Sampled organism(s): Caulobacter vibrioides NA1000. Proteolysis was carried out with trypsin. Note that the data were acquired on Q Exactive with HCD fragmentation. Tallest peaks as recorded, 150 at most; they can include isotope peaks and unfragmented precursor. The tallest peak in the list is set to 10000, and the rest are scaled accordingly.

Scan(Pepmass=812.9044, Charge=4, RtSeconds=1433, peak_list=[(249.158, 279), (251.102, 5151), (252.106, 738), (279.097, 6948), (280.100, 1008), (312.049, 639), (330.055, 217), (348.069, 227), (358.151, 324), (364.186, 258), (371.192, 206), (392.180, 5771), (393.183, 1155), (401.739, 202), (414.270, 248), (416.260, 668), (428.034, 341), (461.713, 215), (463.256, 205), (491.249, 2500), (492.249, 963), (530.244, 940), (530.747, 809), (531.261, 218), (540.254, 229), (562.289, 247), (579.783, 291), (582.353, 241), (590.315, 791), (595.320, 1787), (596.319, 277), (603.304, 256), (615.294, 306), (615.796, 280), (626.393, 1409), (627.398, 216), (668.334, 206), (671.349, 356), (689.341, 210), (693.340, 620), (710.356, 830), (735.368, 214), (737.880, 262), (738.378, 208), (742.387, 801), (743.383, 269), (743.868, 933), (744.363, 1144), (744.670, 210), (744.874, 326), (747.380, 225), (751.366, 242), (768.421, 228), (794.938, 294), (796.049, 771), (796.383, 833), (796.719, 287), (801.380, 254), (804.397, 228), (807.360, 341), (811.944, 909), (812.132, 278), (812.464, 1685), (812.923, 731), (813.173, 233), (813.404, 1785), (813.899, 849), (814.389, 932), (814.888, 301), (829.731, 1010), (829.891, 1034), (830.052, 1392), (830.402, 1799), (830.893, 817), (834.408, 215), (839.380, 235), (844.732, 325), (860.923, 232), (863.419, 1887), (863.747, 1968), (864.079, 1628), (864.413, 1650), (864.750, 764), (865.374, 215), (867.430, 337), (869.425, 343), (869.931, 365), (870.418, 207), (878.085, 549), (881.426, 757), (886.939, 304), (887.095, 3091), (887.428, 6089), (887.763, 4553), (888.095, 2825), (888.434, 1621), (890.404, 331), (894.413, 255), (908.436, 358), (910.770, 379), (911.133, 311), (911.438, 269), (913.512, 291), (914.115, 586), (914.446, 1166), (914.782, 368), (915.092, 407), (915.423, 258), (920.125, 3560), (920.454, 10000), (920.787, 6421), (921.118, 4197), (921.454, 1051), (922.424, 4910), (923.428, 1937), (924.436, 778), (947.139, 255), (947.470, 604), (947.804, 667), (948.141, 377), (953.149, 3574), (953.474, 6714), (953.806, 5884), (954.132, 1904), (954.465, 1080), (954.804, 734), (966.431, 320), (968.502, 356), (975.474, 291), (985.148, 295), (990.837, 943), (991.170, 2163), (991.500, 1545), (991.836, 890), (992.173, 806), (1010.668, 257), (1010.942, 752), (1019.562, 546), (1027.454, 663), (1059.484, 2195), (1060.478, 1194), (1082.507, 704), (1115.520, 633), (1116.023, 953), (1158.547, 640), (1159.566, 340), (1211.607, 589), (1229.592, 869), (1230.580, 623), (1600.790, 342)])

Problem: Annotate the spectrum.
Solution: y4 at 595.32, y5 at 710.36, y7 at 922.42, y7++ at 461.71, y8 at 1059.48, y8++ at 530.24, y9 at 1158.55, y9++ at 579.78, y10 at 1229.59, y10++ at 615.29, y12++ at 693.34, y13++ at 743.87, y14++ at 801.38, y15++ at 829.89, y20++ at 1115.52, y21+++ at 796.05, y22+++ at 829.73, y23+++ at 863.42, y24+++ at 887.10, y25+++ at 920.13, y26+++ at 953.15, y27+++ at 990.84, y27++++ at 743.38, b2 at 279.10, b3 at 392.18, b4 at 491.25, b5 at 590.32, b9 at 1019.56, y6-H2O at 807.36, a2 at 251.10, a3 at 364.19, a4 at 463.26, a2 13C at 252.11, b2 13C at 280.10, b3 13C at 393.18, b4 13C at 492.25, y8++ 13C at 530.75, y4 13C at 596.32, y10++ 13C at 615.80, y21+++ 13C at 796.38, y21+++ 13C2 at 796.72, y23+++ 13C at 863.75, y23+++ 13C2 at 864.08, y23+++ 13C3 at 864.41, y24+++ 13C at 887.43, y24+++ 13C2 at 887.76, y24+++ 13C3 at 888.10, y25+++ 13C at 920.45, y25+++ 13C2 at 920.79, y25+++ 13C3 at 921.12, y7 13C at 923.43, y7 13C2 at 924.44, y27+++ 13C at 991.17, y27+++ 13C2 at 991.50, y27+++ 13C3 at 991.84, y8 13C at 1060.48, y20++ 13C at 1116.02

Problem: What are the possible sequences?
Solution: DYIVVATTRPETMLGDTGVAVHPDDERYK
Confidence: confident
Close rivals: none
Another precursor seems to contribute: GHYSLLAIDAPAPAVK [z=2] - b3 at 358.15, y4 at 414.27, b6 at 671.35, b7 at 742.39, y8 at 768.42